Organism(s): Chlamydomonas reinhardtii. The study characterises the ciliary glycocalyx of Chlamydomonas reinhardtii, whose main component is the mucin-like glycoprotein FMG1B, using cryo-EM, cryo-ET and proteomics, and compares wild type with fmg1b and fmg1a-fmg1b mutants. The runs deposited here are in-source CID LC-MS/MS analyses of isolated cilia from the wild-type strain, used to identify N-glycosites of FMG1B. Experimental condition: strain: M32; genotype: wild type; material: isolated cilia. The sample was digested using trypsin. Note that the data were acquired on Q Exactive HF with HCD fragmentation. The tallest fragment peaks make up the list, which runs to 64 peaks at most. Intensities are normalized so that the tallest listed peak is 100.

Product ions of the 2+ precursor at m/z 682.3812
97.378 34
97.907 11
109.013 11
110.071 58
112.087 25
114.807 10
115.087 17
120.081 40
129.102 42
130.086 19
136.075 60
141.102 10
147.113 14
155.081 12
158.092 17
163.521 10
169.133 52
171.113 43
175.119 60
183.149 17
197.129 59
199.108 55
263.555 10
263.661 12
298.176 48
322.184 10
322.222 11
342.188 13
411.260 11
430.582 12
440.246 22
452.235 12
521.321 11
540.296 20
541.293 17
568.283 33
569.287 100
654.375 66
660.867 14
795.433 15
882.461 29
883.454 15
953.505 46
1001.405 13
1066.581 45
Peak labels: y1 = 175.119 | imm Y = 136.075 | b2 = 199.108 | b3 = 298.176 | y9 = 953.505 | y10 = 1066.581 | a2 = 171.113 | y8 = 882.461 | imm R-NH3 = 112.087 | y1-NH3 = 158.092 | y7 = 795.433 | b4 = 411.260
Sequence: TPVLASSVTYIGR
Confidence: very strong, 99%
Modified residues: none
Error: -2.1 ppm
Intensity explained: 36%
Stretches of unproven order: T1-P2, S7-G12